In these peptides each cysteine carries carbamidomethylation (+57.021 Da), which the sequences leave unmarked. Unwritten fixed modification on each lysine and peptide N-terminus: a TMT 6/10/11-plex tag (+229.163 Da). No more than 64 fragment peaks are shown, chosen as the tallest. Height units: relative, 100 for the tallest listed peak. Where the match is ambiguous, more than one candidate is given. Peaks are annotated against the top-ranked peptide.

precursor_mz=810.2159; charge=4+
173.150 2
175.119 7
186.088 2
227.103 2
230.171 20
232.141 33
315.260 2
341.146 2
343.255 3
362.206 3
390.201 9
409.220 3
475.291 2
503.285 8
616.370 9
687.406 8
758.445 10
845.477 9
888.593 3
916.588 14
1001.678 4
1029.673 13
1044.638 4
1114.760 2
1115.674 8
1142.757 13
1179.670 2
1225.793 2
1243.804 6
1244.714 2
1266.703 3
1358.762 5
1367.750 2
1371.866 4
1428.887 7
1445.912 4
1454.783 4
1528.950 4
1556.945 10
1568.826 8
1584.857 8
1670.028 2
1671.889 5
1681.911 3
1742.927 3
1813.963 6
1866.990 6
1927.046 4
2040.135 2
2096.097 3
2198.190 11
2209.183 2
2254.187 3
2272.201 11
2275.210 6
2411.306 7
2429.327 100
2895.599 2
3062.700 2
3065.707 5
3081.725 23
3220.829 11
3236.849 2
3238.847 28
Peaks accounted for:
- y1, 175.12
- y3, 409.22
- y8, 1179.67
- y9, 1266.70
- y10, 1367.75
- y11, 1454.78
- y12, 1568.83
- y13, 1681.91
- y15, 1866.99
- y17, 2096.10
- y18, 2209.18
- y22, 2895.60
- b1, 343.26
- b4, 916.59
- b5, 1029.67
- b6, 1142.76
- b7, 1243.80
- b8, 1371.87
- b9, 1428.89
- b10, 1556.95
- b11, 1670.03
- b7-H2O, 1225.79
- a1, 315.26
- a4, 888.59
- a5, 1001.68
- a6, 1114.76
- a10, 1528.95
- whole tag, 230.17
Candidate: ISKEILTQGQINSTSGLNKESFR, confident, 99%
Mods: only the fixed ones | Explained intensity: 30% | Bonds covered: 15 of 22 | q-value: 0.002 | From protein: Lysine-specific demethylase 9 (RSBN1, Q5VWQ0) | Species: Homo sapiens | Order taken from the database: S2-E4, G16-E20, S21-F22

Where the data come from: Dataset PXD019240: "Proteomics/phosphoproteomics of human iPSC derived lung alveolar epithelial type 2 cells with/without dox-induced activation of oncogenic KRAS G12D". The sample originates from Homo sapiens. Recorded for this sample: strain: iPSC line with NKX2-1 GFP and SFTPC tdTomato reporters; material: iPSC-derived alveolar epithelial type 2 cells; genotype: doxycycline-inducible KRAS G12D in AAVS1; extract: whole proteome; tmt mix: doxycycline vs vehicle. Proteins were digested with trypsin. Instrument | Q Exactive HF-X. These are deconvoluted peaks, so an ion of higher charge, the precursor included, can appear at its 1+ m/z.